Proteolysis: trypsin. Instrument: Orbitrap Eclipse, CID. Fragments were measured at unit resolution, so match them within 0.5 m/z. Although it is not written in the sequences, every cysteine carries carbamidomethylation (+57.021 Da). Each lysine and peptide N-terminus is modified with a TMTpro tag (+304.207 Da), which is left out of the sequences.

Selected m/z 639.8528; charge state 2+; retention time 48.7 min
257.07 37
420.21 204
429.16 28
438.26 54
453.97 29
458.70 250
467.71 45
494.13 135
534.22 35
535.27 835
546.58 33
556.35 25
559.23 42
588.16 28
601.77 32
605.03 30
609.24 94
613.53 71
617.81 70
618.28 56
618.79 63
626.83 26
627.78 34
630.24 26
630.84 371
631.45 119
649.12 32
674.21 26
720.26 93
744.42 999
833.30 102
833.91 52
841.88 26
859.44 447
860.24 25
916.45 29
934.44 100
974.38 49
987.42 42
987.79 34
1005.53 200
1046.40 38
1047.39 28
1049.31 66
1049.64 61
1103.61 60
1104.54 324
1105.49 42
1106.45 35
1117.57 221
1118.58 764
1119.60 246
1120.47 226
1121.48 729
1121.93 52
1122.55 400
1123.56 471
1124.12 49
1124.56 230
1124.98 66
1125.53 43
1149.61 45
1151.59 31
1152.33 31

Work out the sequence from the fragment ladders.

The uncharged mass of the precursor at m/z 639.8528 (2+) is 1277.691 Da.

y ladder as read from the C-terminus, with water plus a proton (19.018) as the base:
y(n) 559.23: +540.21 = a gap, not read here
y(n) 744.42: +185.19 = a gap, perhaps A + N, or G + Q
y(n) 859.44: +115.02 = D
Difference between MH+ and the last y ion: 419.26 = D with the terminal +304.21

b series | from N-terminus | start H+ (1.007):
b1 420.21: +419.20 = D with the terminal +304.21
b2 535.27: +115.06 = D
b(n) 720.26: +184.99 = a gap, perhaps A + N, or G + Q
b(n) 833.30: +113.04 = L/I
b(n) 934.44: +101.14 = T
b(n) 1005.53: +71.09 = A
b(n) 1104.54: +99.01 = V
Interval from the last b ion to the full peptide (MH+ less H2O): 156.15 = R

What the steps support is DD{184.99}LTAVR; they leave the rest open. I and L are not distinguished.

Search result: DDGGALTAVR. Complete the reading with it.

The gap of 184.99 is GGA, calculated 185.080.
Peptide mass: 1277.690 Da (calculated).

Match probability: 0.99
Labelled peaks:
* 559.23 = y5
* 744.42 = y8
* 859.44 = y9
* 420.21 = b1
* 535.27 = b2
* 720.26 = b5
* 833.30 = b6
* 934.44 = b7
* 1005.53 = b8
* 1104.54 = b9
* 257.07 = y2-NH3
* 429.16 = y4-NH3
* 916.45 = b7-H2O
* 987.42 = b8-H2O
* 630.84 = p-H2O++
* 1105.49 = b9 13C